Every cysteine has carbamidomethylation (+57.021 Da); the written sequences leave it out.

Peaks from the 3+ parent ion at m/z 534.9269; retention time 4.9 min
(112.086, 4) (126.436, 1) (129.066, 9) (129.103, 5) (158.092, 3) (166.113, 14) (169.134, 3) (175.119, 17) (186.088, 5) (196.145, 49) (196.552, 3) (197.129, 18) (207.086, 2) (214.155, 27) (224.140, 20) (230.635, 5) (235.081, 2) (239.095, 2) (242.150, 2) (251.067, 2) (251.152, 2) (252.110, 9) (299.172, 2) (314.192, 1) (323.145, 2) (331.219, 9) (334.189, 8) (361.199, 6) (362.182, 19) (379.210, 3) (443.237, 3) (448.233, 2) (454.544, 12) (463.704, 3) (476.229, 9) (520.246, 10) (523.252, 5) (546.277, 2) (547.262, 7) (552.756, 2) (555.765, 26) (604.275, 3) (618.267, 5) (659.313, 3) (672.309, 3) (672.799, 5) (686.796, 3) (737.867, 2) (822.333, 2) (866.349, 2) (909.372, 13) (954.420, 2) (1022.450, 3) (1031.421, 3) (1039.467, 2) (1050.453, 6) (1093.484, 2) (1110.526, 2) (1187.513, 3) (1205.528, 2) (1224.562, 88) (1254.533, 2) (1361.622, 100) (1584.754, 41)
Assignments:
- 175.119: y1 +R
- 331.219: y2 +R
- 166.113: y2²⁺
- 230.635: y3²⁺ +E
- 463.704: y7²⁺
- 520.246: y8²⁺ +L
- 1110.526: y9 +A
- 555.765: y9²⁺
- 1224.562: y10 +N
- 1361.622: y11 +H
- 454.544: y11³⁺
- 242.150: b2 +QI
- 379.210: b3 +H
- 158.092: y1-NH3
- 314.192: y2-NH3
- 443.237: y3-NH3
- 659.313: y5-NH3
- 822.333: y6-NH3
- 909.372: y7-NH3
- 1022.450: y8-NH3
- 604.275: y10-NH3²⁺
- 672.309: y11-H2O²⁺
- 672.799: y11-NH3²⁺
- 224.140: b2-H2O
- 361.199: b3-H2O
- 362.182: b3-NH3
- 476.229: b4-NH3
- 546.277: b5-H2O
- 547.262: b5-NH3
- 1254.533: b11-H2O
- 214.155: a2
- 186.088: int(NA)
- 251.067: int(SM[Dioxidation])
- 251.152: int(IH)
- 252.110: int(HN)
- 299.172: int(NAL)
- 323.145: int(HNA)
- 112.086: R-NH3 immonium
Likeliest peptide: QIHNALSM[Dioxidation]SEERR
Chance of being right: 90%
Could also be: none found
Modified residues: dioxidation on M8
Share of listed intensity explained: 71%
Bonds covered: 8 of 12
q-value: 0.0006
Source protein: Trehalose-6-phosphate phosphatase (SMACR_07606, A0A8S9A197)
Location: 651-663
Stretches of unproven order: Q1-I2, S7-E10

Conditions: The sample derives from Sordaria macrospora. For digestion, trypsin was used.